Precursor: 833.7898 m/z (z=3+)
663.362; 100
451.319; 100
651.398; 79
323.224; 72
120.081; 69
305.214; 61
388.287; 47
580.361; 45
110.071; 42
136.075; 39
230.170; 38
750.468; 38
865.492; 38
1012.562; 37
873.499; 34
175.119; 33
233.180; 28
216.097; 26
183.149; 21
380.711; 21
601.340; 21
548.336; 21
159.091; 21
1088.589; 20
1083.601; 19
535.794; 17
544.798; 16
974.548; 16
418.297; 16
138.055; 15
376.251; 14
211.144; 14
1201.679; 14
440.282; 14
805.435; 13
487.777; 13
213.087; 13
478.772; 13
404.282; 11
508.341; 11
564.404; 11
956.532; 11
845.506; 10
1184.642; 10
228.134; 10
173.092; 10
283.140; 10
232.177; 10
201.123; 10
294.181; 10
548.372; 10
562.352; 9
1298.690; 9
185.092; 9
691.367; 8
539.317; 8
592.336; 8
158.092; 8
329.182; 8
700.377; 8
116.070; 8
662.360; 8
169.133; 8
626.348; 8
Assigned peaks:
b3: 663.36
y1: 451.32
y3: 651.40
imm F: 120.08
whole tag: 305.21
y2: 580.36
y4: 750.47
y5: 865.49
y6: 1012.56
b5: 873.50
int TN: 216.10
int PL-CO: 183.15
b4^2: 380.71
b8^2: 601.34
b2: 548.34
b7: 1088.59
y7: 1083.60
b7-H2O^2: 535.79
b7^2: 544.80
b6: 974.55
int PL: 211.14
b8: 1201.68
b6^2: 487.78
int DP: 213.09
b6-H2O^2: 478.77
b6-H2O: 956.53
a5: 845.51
y8: 1184.64
int NL: 228.13
int TA: 173.09
y2-H2O: 562.35
y9: 1298.69
int DP-CO: 185.09
int PLTNL: 539.32
b8-H2O^2: 592.34
int LTN: 329.18
b10-NH3^2: 700.38
Potential peptides:
  K(+304.21)DDPLTNLNTAFDVAEK(+304.21), probability 0.90
  (+304.21)-KDDPLTNLNTAFDVAEK(+304.21), probability 0.05
The site of the modification is ambiguous.
Modified residues: a TMTpro tag on K1 and a TMTpro tag on K17
Chemical formula: C98[13C]14H181N23[15N]4O36
Monoisotopic mass: 2498.3514 Da
Explained intensity: 65%
Backbone bonds with an ion: 15 of 16
Neutral mass: 2498.348 Da
Order not fixed by the main ion series: K1-D2

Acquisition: Species of origin: Homo sapiens. The protease used was trypsin. Setup: Orbitrap Exploris 480, HCD.